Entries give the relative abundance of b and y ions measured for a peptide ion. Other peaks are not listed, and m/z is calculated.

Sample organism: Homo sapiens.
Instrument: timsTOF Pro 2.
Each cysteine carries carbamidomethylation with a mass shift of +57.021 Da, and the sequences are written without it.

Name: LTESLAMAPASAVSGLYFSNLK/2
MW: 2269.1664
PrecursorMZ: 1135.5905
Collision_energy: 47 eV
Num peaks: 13
431.21 17 b(4)
461.27 38 y(4)
615.33 33 b(6)
746.38 52 b(7)
771.40 100 y(6)
817.41 15 b(8)
941.51 42 y(8)
1028.54 18 y(9)
1127.61 15 y(10)
1242.64 17 b(13)
1285.68 70 y(12)
1453.77 30 y(14)
1655.85 20 y(16)

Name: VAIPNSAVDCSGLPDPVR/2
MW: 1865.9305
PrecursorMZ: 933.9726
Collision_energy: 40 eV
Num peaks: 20
284.20 93 b(3)
371.24 82 y(3)
381.25 66 b(4)
495.29 21 b(5)
582.32 66 b(6)
583.32 100 y(5)
653.36 43 b(7)
696.40 52 y(6)
752.43 10 b(8)
753.43 23 y(7)
840.46 38 y(8)
867.46 10 b(9)
1000.49 10 y(9)
1115.52 10 y(10)
1214.58 10 y(11)
1284.63 24 b(13)
1285.62 10 y(12)
1372.65 31 y(13)
1496.70 56 b(15)
1583.75 40 y(15)

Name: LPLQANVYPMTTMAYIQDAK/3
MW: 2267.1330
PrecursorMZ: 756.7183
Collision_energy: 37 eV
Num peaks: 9
333.18 78 y(3)
574.32 100 y(5)
637.37 17 b(6)
736.44 28 b(7)
737.38 45 y(6)
808.42 93 y(7)
899.50 43 b(8)
939.46 37 y(8)
1141.56 77 y(10)

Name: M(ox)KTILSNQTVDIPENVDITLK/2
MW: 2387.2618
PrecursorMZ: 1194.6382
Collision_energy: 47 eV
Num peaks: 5
361.24 44 y(3)
474.33 67 y(4)
589.36 59 y(5)
804.43 37 b(7)
1028.56 100 y(9)

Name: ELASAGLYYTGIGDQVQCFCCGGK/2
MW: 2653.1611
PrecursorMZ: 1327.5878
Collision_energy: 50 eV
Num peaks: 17
421.19 52 y(4)
581.22 54 y(5)
642.35 79 b(7)
888.32 75 y(7)
968.47 21 b(9)
1016.37 62 y(8)
1069.52 100 b(10)
1115.44 65 y(9)
1239.63 44 b(12)
1243.50 23 y(10)
1296.65 21 b(13)
1358.53 27 y(11)
1415.55 31 y(12)
1539.73 23 b(15)
1585.66 21 y(14)
1638.80 25 b(16)
1686.70 42 y(15)

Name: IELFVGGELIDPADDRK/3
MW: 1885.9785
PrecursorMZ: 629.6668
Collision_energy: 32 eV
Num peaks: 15
243.13 64 b(2)
303.21 14 y(2)
351.18 74 y(6)^2+
356.22 31 b(3)
418.24 89 y(3)
533.27 68 y(4)
586.30 14 y(10)^2+
604.30 51 y(5)
614.81 14 y(11)^2+
692.86 59 y(13)^2+
701.36 68 y(6)
816.38 15 y(7)
845.44 35 b(8)
929.47 100 y(8)
1285.64 38 y(12)